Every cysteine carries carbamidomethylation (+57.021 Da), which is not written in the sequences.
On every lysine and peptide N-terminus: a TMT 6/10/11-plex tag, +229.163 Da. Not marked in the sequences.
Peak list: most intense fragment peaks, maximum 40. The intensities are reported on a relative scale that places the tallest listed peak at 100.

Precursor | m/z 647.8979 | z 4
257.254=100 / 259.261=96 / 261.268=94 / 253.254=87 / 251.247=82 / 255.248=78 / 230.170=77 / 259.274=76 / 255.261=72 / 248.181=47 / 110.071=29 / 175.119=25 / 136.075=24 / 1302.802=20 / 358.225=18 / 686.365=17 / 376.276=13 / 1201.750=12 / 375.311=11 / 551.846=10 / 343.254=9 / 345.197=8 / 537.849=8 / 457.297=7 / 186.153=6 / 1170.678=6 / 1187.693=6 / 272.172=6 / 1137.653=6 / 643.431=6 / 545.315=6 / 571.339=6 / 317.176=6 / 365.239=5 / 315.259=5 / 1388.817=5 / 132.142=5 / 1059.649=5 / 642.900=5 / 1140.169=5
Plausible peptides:
1. DSLKSLVTVQVNKNSIR (90%)
Modified residues: only the fixed ones | Elemental formula: C105[13C]12H205N28[15N]3O33 | Matched intensity: 16% | Bonds covered: 8 of 16 | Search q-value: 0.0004 | Measured neutral mass: 2587.562 Da
Peaks accounted for: y(1) 175.12 | tag ion 230.17 | b(1) 345.20 | b(3) 545.32 | b(6)(2+) 551.85 | b(8)-18(2+) 642.90 | y(7) 1059.65 | y(8)-17 1170.68 | y(8) 1187.69 | b(7) 1201.75 | b(8) 1302.80

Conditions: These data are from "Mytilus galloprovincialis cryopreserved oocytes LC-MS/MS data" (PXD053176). Taxonomy: Mytilus galloprovincialis. The sample: material: oocytes; multiplexed conditions: seawater control, DMSO 1.5 M, ethylene glycol 1.5 M, each cryoprotectant with flash freezing or monitored slow freezing; fraction: 8. Proteolysis: trypsin. Instrument used: LTQ Orbitrap Elite.